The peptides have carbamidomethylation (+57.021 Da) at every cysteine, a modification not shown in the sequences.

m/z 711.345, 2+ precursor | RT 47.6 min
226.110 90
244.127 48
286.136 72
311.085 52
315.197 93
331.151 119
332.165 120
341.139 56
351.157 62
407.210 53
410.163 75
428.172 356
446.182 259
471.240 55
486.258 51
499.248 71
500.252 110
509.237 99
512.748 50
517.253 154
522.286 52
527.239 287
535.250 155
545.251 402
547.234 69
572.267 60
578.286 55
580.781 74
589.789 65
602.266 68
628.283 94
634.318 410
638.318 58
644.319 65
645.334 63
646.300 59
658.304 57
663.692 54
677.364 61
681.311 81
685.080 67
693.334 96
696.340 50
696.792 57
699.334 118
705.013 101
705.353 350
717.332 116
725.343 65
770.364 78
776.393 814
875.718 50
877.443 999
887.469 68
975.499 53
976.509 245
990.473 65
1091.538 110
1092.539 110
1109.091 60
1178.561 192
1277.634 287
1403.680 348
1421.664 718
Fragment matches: 535.250 y5+, 634.318 y6+, 705.353 y7+, 776.393 y8+, 877.443 y9+, 976.509 y10+, 1091.538 y11+, 1178.561 y12+, 589.789 y12++, 1277.634 y13+, 244.127 b3+, 446.182 b5+, 545.251 b6+, 646.300 b7+, 717.332 b8+, 580.781 y12-H2O++, 428.172 b5-H2O+, 527.239 b6-H2O+, 628.283 b7-H2O+, 699.334 b8-H2O+, 770.364 b9-H2O+, 1092.539 y11+ isotope
Best match: GSVSDVTAAVEAGMK 99%
Elemental formula: C58H100N16O23S | Calculated monoisotopic mass: 1420.6868 Da | Neutral mass: 1420.675 Da

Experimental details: Protease: trypsin.